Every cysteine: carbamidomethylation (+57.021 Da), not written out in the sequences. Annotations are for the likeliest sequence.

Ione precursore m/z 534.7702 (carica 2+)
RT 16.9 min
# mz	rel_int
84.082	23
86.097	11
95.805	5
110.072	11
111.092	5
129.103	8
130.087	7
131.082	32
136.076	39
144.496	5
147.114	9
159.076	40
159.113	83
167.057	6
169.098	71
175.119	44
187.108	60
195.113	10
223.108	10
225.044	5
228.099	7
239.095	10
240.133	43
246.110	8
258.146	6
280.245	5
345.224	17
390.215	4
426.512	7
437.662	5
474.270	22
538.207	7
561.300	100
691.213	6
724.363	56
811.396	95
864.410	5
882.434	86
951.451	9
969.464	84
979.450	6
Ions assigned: 131.08 [int. SA-CO] | 136.08 [immonium Y] | 159.08 [int. SA] | 159.11 [a2] | 169.10 [b2-H2O] | 175.12 [y1] | 187.11 [b2] | 228.10 [int. SAS-H2O] | 240.13 [b3-H2O] | 246.11 [int. SAS] | 258.15 [b3] | 345.22 [y3] | 474.27 [y4] | 561.30 [y5] | 724.36 [y6] | 811.40 [y7] | 882.43 [y8] | 951.45 [y9-H2O] | 969.46 [y9]
Top hit: VSASYSEAVR, very high
Modifications: none; Calculated monoisotopic mass: 1067.5247 Da; Backbone bonds with an ion: 8 of 9; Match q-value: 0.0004; Protein match: SGNH hydrolase-type esterase domain-containing protein (SMACR_08835, A0A8S8ZB01); Location: 191-200; Observed mass: 1067.526 Da; Order not shown by the fragments: A8-V9

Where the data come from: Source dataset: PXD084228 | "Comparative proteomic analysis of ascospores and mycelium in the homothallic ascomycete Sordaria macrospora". The origin of the sample is Sordaria macrospora. Sample conditions: genotype: wild type; medium: SWG medium. Cleaved with trypsin. Measured on Q Exactive HF (HCD).